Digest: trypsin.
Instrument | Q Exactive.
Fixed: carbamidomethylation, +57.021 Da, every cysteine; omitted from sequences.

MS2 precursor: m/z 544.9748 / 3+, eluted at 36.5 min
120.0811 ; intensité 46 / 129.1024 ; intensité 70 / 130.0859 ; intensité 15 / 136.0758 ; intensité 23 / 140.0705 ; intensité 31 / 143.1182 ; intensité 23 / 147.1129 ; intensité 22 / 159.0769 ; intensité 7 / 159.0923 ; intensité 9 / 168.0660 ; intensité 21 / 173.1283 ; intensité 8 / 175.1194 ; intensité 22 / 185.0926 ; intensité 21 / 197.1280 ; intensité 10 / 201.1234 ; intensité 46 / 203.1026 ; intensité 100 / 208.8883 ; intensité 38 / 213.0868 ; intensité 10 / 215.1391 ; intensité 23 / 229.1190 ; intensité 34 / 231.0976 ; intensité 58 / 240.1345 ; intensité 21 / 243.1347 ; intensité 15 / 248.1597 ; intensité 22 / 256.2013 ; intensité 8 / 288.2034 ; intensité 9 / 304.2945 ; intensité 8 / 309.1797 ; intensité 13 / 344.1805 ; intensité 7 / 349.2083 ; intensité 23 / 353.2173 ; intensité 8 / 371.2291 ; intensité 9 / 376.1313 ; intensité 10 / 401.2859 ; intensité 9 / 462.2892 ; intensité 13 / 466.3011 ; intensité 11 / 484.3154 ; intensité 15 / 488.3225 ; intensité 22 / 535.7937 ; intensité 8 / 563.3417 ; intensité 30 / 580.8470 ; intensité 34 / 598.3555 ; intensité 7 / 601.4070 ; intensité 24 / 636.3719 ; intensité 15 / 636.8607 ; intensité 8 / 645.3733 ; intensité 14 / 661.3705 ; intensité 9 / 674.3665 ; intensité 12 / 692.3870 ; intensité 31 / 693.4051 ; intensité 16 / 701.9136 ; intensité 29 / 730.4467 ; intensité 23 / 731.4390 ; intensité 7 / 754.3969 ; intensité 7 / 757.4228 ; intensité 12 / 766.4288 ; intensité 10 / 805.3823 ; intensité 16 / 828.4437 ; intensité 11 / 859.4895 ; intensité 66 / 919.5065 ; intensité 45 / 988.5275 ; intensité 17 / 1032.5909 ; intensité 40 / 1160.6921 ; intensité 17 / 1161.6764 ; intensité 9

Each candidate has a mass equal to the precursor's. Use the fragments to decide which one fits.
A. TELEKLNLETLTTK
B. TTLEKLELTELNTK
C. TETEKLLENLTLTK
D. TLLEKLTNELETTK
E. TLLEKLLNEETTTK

TELEKLNLETLTTK, candidate A. Matched b and y ions by option: 17 for A, 4 for B, 6 for C, 5 for D and 5 for E.

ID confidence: confident
Fragment ions: y1 (147.1129) | y2 (248.1597) | y3 (349.2083) | y4 (462.2892) | y5 (563.3417) | y6 (692.3870) | y8 (919.5065) | y9 (1032.5909) | y10 (1160.6921) | y10++ (580.8470) | y11++ (645.3733) | y12++ (701.9136) | y13++ (766.4288) | b2 (231.0976) | b3 (344.1805) | b7 (828.4437) | b9++ (535.7937) | y1-H2O (129.1024) | y1-NH3 (130.0859) | y6-H2O (674.3665) | y11-H2O++ (636.3719) | y11-NH3++ (636.8607) | y12-NH3++ (693.4051) | y13-H2O++ (757.4228) | b2-H2O (213.0868) | a2 (203.1026) | internal-TL-H2O (197.1280) | internal-TL (215.1391) | internal-EL (243.1347) | internal-LEK-H2O (353.2173) | internal-LEK (371.2291) | internal-LEKL (484.3154)